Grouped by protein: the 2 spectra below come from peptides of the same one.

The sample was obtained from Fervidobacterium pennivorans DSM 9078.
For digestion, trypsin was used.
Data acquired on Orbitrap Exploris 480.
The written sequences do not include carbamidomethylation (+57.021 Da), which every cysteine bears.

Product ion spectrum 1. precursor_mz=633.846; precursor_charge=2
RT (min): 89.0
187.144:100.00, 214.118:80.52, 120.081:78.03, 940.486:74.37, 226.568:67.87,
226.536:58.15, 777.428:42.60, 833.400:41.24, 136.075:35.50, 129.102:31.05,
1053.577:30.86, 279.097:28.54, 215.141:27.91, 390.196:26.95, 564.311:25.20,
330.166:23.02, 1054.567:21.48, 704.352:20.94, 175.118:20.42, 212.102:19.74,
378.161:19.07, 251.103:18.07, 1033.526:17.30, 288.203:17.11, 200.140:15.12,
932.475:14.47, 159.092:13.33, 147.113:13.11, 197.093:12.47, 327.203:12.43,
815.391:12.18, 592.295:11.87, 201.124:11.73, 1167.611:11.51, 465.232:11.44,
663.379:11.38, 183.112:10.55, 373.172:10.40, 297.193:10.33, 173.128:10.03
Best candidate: VNIYNVFELR (0.99)
Fragment assignments: 120.08 immonium F, 136.08 immonium Y, 175.12 y1, 197.09 b2-NH3, 214.12 b2, 288.20 y2, 327.20 b3, 564.31 y4, 663.38 y5, 777.43 y6, 940.49 y7, 1053.58 y8, 1167.61 y9
Probable co-eluting peptide: TLDYVFQTVESNINEK/3 at m/z 633.98, with 147.11 y1, 330.17 b3, 390.20 y3, 592.30 b5, 704.35 y6, 833.40 y7

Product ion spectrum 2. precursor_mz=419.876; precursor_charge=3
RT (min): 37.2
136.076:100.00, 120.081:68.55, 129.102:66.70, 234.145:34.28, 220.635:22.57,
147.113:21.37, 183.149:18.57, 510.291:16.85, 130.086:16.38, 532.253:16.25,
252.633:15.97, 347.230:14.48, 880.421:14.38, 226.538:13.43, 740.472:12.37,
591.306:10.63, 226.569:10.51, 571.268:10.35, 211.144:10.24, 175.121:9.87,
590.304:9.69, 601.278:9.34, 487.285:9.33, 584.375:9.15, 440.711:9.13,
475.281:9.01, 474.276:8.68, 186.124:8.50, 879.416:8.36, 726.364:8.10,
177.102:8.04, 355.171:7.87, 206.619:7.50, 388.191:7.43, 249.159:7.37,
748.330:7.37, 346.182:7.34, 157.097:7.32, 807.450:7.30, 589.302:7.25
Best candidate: M[Oxidation]RDISEYLSK (0.99)
Fragment assignments: 129.10 y1-H2O, 130.09 y1-NH3, 136.08 immonium Y, 147.11 y1, 234.15 y2, 347.23 y3, 355.17 y6-NH3++, 510.29 y4, 532.25 b4, 601.28 b5-H2O, 726.36 y6, 748.33 b6

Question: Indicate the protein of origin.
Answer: Alcohol dehydrogenase, class IV (Ferpe_1767, H9UE77).

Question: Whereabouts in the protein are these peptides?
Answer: VNIYNVFELR (6-15), MRDISEYLSK (30-39).

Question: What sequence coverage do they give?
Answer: Covered residues: 20/402 (5%).